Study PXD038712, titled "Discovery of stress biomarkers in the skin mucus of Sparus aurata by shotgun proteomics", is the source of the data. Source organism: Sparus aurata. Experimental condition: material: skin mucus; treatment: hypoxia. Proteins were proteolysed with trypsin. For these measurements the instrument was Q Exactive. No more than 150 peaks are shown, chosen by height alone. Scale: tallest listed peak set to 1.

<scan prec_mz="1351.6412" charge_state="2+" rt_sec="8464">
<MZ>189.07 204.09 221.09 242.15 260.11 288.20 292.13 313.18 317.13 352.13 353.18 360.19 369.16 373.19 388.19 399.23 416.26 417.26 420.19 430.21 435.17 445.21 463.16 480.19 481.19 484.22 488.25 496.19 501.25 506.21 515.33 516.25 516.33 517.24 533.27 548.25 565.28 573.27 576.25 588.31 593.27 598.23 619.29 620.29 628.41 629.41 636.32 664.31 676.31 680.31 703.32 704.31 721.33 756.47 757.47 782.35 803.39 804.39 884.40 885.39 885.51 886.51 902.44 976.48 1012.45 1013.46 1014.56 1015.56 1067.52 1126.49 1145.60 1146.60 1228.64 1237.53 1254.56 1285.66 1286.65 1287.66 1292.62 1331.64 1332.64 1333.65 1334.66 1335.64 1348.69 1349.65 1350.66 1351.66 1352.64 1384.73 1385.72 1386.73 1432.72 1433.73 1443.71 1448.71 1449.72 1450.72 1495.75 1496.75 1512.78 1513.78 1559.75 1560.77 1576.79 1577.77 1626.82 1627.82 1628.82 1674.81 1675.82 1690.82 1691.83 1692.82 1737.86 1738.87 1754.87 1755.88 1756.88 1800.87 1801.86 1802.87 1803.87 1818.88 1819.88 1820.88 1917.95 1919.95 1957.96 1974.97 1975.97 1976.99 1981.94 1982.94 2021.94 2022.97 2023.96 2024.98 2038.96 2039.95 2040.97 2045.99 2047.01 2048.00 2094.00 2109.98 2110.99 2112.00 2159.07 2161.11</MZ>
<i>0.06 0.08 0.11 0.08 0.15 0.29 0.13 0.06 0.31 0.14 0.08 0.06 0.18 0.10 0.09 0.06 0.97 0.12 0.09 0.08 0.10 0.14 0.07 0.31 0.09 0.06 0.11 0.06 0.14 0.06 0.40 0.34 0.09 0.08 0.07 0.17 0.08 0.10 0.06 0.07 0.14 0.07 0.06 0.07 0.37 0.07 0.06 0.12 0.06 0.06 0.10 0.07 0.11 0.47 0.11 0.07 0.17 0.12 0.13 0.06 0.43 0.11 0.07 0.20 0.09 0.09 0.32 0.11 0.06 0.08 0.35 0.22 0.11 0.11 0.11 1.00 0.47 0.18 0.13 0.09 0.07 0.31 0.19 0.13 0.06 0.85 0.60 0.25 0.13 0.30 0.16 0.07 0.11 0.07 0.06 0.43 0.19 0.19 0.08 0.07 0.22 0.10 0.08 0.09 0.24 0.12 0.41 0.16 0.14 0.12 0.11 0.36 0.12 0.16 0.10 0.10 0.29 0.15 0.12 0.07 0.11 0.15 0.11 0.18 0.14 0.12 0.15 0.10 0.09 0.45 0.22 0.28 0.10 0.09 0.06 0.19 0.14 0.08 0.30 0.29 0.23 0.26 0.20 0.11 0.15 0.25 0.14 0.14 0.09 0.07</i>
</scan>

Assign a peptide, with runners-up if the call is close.
YGMQLAGYQNQVGM(ox)MEEQLVQLR (95%)

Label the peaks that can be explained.
m/z 189.07: int(GM)
m/z 221.09: b2
m/z 242.15: int(QL)
m/z 260.11: int(MQ)
m/z 288.20: y2
m/z 292.13: int(YQ)
m/z 313.18: int(QLA)
m/z 317.13: int(GMQ)
m/z 352.13: b3
m/z 373.19: int(MQL)
m/z 399.23: y3-NH3
m/z 416.26: y3
m/z 417.26: y3 M+1
m/z 420.19: int(AGYQ)
m/z 430.21: int(GMQL)
m/z 463.16: b4-NH3
m/z 480.19: b4
m/z 481.19: b4 M+1
m/z 515.33: y4
m/z 516.33: y4 M+1
m/z 565.28: a5
m/z 576.25: b5-NH3
m/z 593.27: b5
m/z 628.41: y5
m/z 629.41: y5 M+1
m/z 636.32: a6
m/z 664.31: b6
m/z 703.32: b7-H2O
m/z 704.31: b7-NH3
m/z 721.33: b7
m/z 756.47: y6
m/z 757.47: y6 M+1
m/z 884.40: b8
m/z 885.39: b8 M+1
m/z 885.51: y7
m/z 886.51: y7 M+1
m/z 1012.45: b9
m/z 1013.46: b9 M+1
m/z 1014.56: y8
m/z 1015.56: y8 M+1
m/z 1126.49: b10
m/z 1145.60: y9
m/z 1146.60: y9 M+1
m/z 1228.64: y10-CH4SO
m/z 1237.53: b11-NH3
m/z 1254.56: b11
m/z 1285.66: y11-CH4SO
m/z 1286.65: y11-CH4SO M+1
m/z 1287.66: y11-CH4SO M+2
m/z 1331.64: y11-H2O
m/z 1332.64: y11-H2O M+1
m/z 1349.65: y11
m/z 1350.66: y11 M+1
m/z 1351.66: y11 M+2
m/z 1384.73: y12-CH4SO
m/z 1385.72: y12-CH4SO M+1
m/z 1386.73: y12-CH4SO M+2
m/z 1448.71: y12
m/z 1449.72: y12 M+1
m/z 1450.72: y12 M+2
m/z 1512.78: y13-CH4SO
m/z 1513.78: y13-CH4SO M+1
m/z 1559.75: y13-NH3
m/z 1576.79: y13
m/z 1626.82: y14-CH4SO
m/z 1627.82: y14-CH4SO M+1
m/z 1628.82: y14-CH4SO M+2
m/z 1690.82: y14
m/z 1691.83: y14 M+1
m/z 1692.82: y14 M+2
m/z 1754.87: y15-CH4SO
m/z 1755.88: y15-CH4SO M+1
m/z 1756.88: y15-CH4SO M+2
m/z 1800.87: y15-H2O
m/z 1801.86: y15-NH3
m/z 1818.88: y15
m/z 1819.88: y15 M+1
m/z 1820.88: y15 M+2
m/z 1917.95: y16-CH4SO
m/z 1974.97: y17-CH4SO
m/z 1975.97: y17-CH4SO M+1
m/z 1981.94: y16
m/z 1982.94: y16 M+1
m/z 2021.94: y17-NH3
m/z 2038.96: y17
m/z 2039.95: y17 M+1
m/z 2040.97: y17 M+2
m/z 2045.99: y18-CH4SO
m/z 2047.01: y18-CH4SO M+1
m/z 2048.00: y18-CH4SO M+2
m/z 2109.98: y18
m/z 2110.99: y18 M+1
m/z 2112.00: y18 M+2

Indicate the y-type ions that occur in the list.
y2, y3, y4, y5, y6, y7, y8, y9, y11, y12, y13, y14, y15, y16, y17 and y18.